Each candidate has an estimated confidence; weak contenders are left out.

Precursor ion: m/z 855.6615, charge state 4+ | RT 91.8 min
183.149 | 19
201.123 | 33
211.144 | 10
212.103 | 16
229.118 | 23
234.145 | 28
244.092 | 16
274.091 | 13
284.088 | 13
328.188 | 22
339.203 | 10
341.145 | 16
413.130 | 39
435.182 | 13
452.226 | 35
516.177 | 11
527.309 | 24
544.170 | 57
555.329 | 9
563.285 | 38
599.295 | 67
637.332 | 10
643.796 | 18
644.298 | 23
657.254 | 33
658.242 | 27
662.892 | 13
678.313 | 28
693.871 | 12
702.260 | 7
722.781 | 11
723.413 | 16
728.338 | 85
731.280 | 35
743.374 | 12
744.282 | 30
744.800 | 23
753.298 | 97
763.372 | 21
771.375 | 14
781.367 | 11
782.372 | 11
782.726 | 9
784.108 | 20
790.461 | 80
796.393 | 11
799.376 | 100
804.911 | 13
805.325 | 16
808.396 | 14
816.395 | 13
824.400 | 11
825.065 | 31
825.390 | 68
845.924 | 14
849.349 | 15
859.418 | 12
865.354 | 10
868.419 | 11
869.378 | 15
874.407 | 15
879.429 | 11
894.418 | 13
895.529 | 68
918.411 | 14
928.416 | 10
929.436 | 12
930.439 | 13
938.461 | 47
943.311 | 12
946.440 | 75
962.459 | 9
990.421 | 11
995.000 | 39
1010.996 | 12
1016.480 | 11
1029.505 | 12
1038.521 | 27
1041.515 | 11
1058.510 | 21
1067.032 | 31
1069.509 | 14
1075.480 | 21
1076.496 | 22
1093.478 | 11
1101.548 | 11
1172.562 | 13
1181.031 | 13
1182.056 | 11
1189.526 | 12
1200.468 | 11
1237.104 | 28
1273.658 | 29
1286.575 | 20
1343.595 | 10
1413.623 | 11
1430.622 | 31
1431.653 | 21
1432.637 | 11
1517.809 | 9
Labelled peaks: y3+ = 452.226, y4+ = 599.295, y5+ = 728.338, y6+ = 799.376, y7+ = 946.440, y8+ = 1075.480, y9+ = 1189.526, y10+ = 1286.575, y10++ = 643.796, y11+ = 1343.595, y12+ = 1430.622, b2+ = 229.118, b7+ = 865.354, b14++ = 845.924, b16++ = 938.461, b17++ = 995.000, b18++ = 1038.521, b19++ = 1067.032, b21++ = 1172.562, b22++ = 1237.104, b22+++ = 825.065, y6-H2O+ = 781.367, y7-H2O+ = 928.416, y12-NH3+ = 1413.623, y13-H2O++ = 763.372, b12-NH3+ = 1431.653, b15-NH3++ = 894.418, b18-H2O++ = 1029.505, b19-NH3++ = 1058.510, a2+ = 201.123, int(PNE) = 341.145, y10++ 13C = 644.298, y6-H2O+ 13C = 782.372
Top hit: DLYDDKDGLRKEELNAISGPNEFAEFYNR with an M+1 precursor [probable, 90%]
Modified residues: none
Elemental formula: C150H224N40O52
Share of listed intensity explained: 41%
Bond coverage: 14 of 28
Protein: Splicing factor 3A subunit 3 (SF3A3, Q12874)
Protein positions: 59-87
Taxon: Homo sapiens
Measured neutral mass: 3418.617 Da (M+1 peak)

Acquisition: The sample comes from Homo sapiens. The sample: strain: HCT116; material: cultured cells; health: colorectal cancer; extract: HAMMOC TiO2 phosphopeptide enrichment; method: single-shot label-free LC-MS/MS, Q Exactive; peptide input: 500 µg. Cleavage enzyme: trypsin. Note that fragmentation was by HCD.